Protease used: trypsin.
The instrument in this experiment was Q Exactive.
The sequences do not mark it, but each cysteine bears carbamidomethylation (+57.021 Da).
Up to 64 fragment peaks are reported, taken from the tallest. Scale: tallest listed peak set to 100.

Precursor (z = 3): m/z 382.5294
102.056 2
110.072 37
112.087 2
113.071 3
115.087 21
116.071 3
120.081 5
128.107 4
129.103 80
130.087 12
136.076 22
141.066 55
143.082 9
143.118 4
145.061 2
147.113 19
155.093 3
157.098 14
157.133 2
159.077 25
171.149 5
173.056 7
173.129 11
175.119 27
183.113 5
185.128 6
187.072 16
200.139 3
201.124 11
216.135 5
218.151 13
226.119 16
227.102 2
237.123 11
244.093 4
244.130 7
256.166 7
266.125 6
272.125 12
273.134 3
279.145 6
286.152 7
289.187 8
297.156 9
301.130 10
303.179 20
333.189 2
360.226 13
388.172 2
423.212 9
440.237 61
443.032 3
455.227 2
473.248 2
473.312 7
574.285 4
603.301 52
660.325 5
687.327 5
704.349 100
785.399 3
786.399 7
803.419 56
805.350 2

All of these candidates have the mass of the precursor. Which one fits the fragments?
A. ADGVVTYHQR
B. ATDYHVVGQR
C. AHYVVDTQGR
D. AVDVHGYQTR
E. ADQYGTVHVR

Chosen: A (ADGVVTYHQR). b and y ion matches: 8 for A, 2 for B, 1 for C, 1 for D and 2 for E.

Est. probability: 0.99
Peaks accounted for: y1 (175.119); y2 (303.179); y3 (440.237); y4 (603.301); y5 (704.349); y6 (803.419); b2 (187.072); b3 (244.093); y2-NH3 (286.152); y3-NH3 (423.212); y5-NH3 (687.327); y6-NH3 (786.399); a2 (159.077); GV-CO internal (129.103); DG-CO internal (145.061); GV internal (157.098); DG internal (173.056); VT-CO internal (173.129); VT-H2O internal (183.113); VT internal (201.124); GVV internal (256.166); HQ internal (266.125); DGV internal (272.125); YH-CO internal (273.134); YH internal (301.130); immonium H (110.072); immonium R-NH3 (112.087); immonium Y (136.076)